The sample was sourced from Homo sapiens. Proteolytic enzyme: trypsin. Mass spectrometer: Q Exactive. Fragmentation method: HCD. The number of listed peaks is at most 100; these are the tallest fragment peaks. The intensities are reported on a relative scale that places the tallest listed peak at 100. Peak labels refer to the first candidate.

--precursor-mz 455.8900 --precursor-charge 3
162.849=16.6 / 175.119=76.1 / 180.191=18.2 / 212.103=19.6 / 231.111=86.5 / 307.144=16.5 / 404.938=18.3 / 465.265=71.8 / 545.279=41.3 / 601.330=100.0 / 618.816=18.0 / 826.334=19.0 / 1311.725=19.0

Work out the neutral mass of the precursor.
It comes to 1364.648 Da, via (m/z − 1.00728) × 3.

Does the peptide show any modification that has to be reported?
Yes, carbamidomethylation on C3.

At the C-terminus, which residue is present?
The residue is arginine (R).

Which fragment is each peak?
ion	m/z
y1	175.12
y8++	465.27
y9++	545.28
y5	601.33
y10++	618.82

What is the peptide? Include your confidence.
EFC(cam)ATRPELSR
Probability correct: 0.99

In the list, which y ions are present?
y1, y5, y8, y9 and y10.